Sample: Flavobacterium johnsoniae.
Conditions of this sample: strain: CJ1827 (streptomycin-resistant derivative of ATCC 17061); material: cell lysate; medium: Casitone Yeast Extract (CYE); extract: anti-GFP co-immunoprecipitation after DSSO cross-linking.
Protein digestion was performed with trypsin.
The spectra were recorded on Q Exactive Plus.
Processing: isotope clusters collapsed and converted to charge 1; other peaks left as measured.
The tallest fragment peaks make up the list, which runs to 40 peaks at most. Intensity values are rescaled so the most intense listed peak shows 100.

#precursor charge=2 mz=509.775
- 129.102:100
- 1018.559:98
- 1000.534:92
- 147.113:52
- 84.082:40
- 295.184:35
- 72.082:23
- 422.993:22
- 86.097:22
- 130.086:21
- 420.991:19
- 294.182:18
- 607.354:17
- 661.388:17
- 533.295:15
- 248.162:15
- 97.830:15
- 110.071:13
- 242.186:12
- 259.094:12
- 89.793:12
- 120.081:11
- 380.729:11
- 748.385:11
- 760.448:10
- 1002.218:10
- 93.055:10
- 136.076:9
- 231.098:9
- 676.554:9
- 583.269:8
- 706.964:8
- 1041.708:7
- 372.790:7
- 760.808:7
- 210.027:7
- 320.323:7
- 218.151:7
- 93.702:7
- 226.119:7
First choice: EEVKDLSAK (prob. 99%)
Molecular formula: C43H75N11O17 | Explained intensity: 42% | Protein: Amidohydrolase (SAMN05444388_10273, A0A1M5IFA1) | Residues: 228-236
Assignments: 147.113 (y1); 218.151 (y2); 533.295 (y5); 661.388 (y6); 760.448 (y7); 380.729 (y7++); 259.094 (b2); 129.102 (y1-H2O); 130.086 (y1-NH3); 583.269 (b5-H2O); 231.098 (a2); 72.082 (immonium V); 84.082 (immonium K-NH3); 86.097 (immonium L/I)